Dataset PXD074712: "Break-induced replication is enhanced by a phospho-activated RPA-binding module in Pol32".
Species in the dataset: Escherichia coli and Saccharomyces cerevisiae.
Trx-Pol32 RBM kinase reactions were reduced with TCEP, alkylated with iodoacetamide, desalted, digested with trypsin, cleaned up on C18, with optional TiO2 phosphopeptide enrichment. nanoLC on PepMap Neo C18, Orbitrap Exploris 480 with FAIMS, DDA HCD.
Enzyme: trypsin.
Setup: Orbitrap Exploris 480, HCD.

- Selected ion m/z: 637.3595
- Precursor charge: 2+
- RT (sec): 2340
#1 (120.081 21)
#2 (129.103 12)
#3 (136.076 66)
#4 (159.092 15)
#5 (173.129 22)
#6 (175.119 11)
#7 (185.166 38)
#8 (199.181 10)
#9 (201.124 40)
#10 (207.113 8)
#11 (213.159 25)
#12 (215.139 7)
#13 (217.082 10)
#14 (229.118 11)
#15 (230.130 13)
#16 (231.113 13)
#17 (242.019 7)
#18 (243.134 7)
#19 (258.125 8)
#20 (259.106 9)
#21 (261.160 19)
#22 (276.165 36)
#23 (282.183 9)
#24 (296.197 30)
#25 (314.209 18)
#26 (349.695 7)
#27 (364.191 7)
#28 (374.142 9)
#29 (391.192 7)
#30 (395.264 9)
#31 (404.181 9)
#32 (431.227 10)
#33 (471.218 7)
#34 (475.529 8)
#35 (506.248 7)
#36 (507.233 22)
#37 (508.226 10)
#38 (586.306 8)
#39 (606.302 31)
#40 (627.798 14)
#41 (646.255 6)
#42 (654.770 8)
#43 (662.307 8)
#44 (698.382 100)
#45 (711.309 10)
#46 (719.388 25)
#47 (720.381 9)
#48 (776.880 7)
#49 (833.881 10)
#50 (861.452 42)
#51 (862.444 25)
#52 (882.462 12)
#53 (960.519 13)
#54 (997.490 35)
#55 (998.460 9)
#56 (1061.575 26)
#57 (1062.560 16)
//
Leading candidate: LVTVYPLPDTR, probability 0.99
PTMs: none; Formula: C59H96N14O17; Monoisotopic mass: 1272.7078 Da; Intensity explained: 52%; Backbone bonds with an ion: 7 of 10; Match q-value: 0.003; Protein: UPF0294 protein YafD (yafD, P0A8U4); Location: 138-148; Species: Escherichia coli; Peptide ends: one end was not made by the enzyme; Residues the ladder does not order: L1-V2, P6-P8
Annotation: {"698.382": "y6", "136.076": "immonium Y", "861.452": "y7", "201.124": "internal-VT", "185.166": "a2", "276.165": "y2", "296.197": "b3-H2O", "1061.575": "y9", "213.159": "b2", "173.129": "internal-VT-CO", "314.209": "b3", "960.519": "y8", "175.119": "y1", "431.227": "y7++", "217.082": "internal-DT", "395.264": "b4-H2O", "349.695": "y6++", "391.192": "y3", "471.218": "y4-NH3"}